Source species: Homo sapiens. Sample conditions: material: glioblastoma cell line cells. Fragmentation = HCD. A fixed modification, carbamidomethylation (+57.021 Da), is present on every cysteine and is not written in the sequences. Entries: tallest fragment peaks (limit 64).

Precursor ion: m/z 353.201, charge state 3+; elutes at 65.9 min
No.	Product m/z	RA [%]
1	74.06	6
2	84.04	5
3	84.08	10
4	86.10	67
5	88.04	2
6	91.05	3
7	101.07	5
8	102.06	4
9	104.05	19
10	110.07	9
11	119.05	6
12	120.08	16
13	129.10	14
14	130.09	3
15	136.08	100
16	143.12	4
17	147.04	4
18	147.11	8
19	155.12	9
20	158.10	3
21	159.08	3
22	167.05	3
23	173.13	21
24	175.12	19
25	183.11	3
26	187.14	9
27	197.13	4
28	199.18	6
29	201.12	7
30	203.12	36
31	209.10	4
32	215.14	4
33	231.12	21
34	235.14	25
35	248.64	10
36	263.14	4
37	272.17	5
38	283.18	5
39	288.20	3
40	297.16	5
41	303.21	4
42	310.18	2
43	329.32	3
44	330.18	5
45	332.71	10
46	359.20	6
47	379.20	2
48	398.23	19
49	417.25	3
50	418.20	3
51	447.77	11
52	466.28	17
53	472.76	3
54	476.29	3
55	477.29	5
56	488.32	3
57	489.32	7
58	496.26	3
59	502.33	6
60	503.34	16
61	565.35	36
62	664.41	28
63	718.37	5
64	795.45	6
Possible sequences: {"YVMVVYKR": 0.99}
Modifications: none
Chemical formula: C50H80N12O11S
Theoretical neutral mass: 1056.5790 Da
Bond coverage: 7 of 7
Protein match: Condensin complex subunit 3 (NCAPG, Q9BPX3)
Protein positions: 54-61
Organism: Homo sapiens
Neutral mass: 1056.581 Da
Stretches of unproven order: none
Interpreted peaks: 136.08 [imm(Y)], 203.12 [int. VM-CO], 565.35 [y4], 664.41 [y5], 235.14 [a2], 231.12 [int. VM], 175.12 [y1], 398.23 [y6^2], 104.05 [imm(M)], 466.28 [y3], 447.77 [y7^2], 84.08 [imm(K-NH3)], 332.71 [y5^2], 795.45 [y6], 283.18 [y4^2], 330.18 [int. VMV], 263.14 [b2], 303.21 [y2]